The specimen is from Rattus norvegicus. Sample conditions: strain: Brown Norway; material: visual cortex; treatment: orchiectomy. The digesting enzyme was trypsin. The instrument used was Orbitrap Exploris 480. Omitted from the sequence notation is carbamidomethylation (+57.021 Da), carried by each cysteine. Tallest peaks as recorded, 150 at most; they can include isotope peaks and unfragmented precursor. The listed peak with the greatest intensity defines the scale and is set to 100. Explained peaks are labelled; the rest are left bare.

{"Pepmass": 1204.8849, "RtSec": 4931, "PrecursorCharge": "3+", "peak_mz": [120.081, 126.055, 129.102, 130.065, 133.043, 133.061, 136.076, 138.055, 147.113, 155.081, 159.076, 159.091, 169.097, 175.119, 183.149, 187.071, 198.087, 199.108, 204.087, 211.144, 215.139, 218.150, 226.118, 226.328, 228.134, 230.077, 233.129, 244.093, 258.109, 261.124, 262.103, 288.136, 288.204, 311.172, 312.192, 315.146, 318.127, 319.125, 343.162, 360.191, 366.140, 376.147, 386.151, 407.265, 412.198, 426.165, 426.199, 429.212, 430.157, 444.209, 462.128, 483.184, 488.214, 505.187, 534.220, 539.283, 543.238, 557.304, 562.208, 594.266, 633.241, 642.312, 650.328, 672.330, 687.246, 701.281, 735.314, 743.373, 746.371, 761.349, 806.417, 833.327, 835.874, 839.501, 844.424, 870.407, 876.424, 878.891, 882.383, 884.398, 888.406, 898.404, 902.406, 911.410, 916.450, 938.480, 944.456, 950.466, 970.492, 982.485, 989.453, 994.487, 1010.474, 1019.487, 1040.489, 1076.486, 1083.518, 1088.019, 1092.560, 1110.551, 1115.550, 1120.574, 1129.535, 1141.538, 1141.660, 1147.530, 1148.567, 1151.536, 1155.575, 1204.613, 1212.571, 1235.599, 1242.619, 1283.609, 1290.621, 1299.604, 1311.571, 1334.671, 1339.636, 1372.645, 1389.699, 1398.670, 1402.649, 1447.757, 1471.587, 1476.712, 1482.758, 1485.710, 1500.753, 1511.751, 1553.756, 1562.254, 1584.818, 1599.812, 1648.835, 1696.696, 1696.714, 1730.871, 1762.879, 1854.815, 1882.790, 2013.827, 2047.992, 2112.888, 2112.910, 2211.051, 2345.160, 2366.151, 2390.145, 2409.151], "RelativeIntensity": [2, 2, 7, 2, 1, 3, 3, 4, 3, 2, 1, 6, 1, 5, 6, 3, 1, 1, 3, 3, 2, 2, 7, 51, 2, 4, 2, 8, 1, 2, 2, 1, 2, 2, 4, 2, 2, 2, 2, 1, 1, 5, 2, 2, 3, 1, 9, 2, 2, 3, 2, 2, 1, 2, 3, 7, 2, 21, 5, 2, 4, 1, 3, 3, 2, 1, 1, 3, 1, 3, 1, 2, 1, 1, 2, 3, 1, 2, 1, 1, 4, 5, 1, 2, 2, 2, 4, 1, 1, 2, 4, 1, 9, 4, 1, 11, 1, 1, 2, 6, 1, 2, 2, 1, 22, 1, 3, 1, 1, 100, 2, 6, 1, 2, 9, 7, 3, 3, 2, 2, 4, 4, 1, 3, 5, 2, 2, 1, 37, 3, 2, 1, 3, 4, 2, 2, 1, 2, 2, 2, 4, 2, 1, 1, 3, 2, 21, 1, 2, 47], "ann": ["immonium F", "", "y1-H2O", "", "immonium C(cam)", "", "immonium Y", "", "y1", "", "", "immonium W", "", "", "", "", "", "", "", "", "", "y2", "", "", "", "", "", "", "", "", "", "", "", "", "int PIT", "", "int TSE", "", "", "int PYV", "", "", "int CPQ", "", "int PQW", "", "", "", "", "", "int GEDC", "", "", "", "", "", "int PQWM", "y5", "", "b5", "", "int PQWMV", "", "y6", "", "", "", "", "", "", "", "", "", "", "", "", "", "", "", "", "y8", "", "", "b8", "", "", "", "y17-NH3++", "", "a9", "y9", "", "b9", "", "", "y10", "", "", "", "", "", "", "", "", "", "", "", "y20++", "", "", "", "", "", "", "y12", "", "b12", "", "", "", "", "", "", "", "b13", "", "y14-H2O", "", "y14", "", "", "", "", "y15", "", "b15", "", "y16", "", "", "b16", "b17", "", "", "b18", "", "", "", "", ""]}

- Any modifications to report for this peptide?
  Modifications to report: none.

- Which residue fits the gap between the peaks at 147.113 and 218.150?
  The spacing comes out at 71.037. That corresponds to alanine (A), residue mass 71.037.

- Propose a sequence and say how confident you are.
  {"KFCASGPYVGEDCPQWMVPITISTSEDPNQAK": 0.99}

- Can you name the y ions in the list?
  y1, y2, y5, y6, y8, y9, y10, y12, y14, y15, y16 and y20.

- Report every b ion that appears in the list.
  b5, b8, b9, b12, b13, b15, b16, b17 and b18.